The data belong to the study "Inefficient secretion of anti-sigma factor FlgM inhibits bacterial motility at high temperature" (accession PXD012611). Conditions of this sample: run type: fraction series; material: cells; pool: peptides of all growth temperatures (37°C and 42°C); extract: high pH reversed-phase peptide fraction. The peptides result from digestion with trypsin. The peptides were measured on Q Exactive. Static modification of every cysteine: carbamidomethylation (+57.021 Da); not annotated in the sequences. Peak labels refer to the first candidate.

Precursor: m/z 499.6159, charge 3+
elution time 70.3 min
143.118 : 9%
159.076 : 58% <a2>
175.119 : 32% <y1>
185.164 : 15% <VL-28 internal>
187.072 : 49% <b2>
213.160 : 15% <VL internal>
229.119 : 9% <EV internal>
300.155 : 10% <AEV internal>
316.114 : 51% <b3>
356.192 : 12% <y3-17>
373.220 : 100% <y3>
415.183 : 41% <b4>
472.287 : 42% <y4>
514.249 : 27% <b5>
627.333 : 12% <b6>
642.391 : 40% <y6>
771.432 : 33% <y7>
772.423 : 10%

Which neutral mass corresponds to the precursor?
First m/z − 1.00728, then × 3: 1495.826 Da.

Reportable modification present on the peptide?
Negative.

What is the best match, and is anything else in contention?
DAEVVLVEGLVPTR (99%)

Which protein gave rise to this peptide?
Phosphate acetyltransferase (pta, P0A9M8), residues 101 to 114.

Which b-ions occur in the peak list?
b2, b3, b4, b5 and b6.

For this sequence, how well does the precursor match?
+0.8 ppm, based on a calculated m/z of 499.6155.